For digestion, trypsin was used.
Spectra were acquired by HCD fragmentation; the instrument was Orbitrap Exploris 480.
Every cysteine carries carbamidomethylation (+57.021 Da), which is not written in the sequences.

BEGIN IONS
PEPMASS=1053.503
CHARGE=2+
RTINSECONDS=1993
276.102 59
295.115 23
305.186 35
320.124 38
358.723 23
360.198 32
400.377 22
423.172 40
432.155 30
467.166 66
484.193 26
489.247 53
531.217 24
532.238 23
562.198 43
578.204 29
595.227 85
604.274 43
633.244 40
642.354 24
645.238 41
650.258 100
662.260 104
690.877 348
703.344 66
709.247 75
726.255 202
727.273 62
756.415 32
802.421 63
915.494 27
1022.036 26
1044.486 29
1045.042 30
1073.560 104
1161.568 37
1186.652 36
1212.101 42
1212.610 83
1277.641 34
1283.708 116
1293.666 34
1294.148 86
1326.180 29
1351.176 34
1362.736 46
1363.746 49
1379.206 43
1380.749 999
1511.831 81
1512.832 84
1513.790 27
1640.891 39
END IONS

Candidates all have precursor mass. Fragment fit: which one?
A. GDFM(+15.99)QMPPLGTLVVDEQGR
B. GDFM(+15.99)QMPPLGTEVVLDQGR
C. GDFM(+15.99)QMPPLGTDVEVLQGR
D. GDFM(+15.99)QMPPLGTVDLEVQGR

Candidate A: GDFM(+15.99)QMPPLGTLVVDEQGR. Series b and y, matched ions: 16 for A, 12 for B, 12 for C and 12 for D.

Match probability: 0.98
Fragment annotation:
  360.20 y3 +QGR
  489.25 y4 +E
  604.27 y5 +D
  703.34 y6 +V
  802.42 y7 +V
  915.49 y8 +L
  1073.56 y10 +GT
  1186.65 y11 +L
  1283.71 y12 +P
  642.35 y12(2+)
  1380.75 y13 +P
  690.88 y13(2+)
  756.42 y14(2+) +M
  320.12 b3 +GDF
  467.17 b4 +M(+15.99)
  595.23 b5 +Q
  726.26 b6 +M
  1362.74 y13-H2O
  1363.75 y13-NH3
  578.20 b5-NH3
  662.26 b6-CH4SO
  709.25 b6-NH3
  1044.49 parent-H2O(2+)
  276.10 int M(+15.99)Q
  295.12 int FM(+15.99)
  423.17 int FM(+15.99)Q